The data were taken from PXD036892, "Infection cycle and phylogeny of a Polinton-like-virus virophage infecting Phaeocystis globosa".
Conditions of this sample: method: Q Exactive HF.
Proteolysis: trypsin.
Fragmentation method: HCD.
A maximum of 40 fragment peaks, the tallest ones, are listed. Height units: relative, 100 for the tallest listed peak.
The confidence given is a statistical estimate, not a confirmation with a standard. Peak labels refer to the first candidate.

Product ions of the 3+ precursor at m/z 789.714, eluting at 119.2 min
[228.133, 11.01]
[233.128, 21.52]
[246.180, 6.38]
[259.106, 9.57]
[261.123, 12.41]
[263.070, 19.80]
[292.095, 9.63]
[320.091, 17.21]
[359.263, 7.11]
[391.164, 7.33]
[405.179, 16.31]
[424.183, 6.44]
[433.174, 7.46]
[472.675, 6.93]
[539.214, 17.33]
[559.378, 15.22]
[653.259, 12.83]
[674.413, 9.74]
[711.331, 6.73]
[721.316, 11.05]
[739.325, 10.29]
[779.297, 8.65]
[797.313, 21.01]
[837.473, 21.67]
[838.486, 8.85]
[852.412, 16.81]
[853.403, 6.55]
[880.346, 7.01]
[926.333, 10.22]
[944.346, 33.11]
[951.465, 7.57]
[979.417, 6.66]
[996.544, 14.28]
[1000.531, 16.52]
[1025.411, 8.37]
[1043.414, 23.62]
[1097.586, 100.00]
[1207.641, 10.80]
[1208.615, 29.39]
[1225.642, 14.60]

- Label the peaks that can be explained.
  1097.586 is y9 | 944.346 is b9 | 1208.615 is y10-NH3 | 1043.414 is b10 | 837.473 is y7 | 233.128 is int. PY-CO | 797.313 is b8 | 263.070 is b2 | 539.214 is int. PYYD | 320.091 is b3 | 1000.531 is y8 | 405.179 is a4 | 559.378 is y5 | 1225.642 is y10 | 653.259 is b6 | 261.123 is int. PY | 228.133 is int. VQ | 1207.641 is y10-H2O | 739.325 is int. PYYDSL | 926.333 is b9-H2O | 292.095 is a3 | 779.297 is b8-H2O | 1025.411 is b10-H2O | 433.174 is b4 | 391.164 is int. SGM(ox)V | 359.263 is y3 | 880.346 is b9-CH4SO | 979.417 is b10-CH4SO | 424.183 is int. PYY | 246.180 is y2

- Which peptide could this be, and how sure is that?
  #1 M(ox)DGIGYSGM(ox)VVQPYYDSLLVK: 0.99

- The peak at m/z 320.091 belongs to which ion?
  That's b3 at m/z 320.091, in other words the first 3 residues (MDG), charge 1+.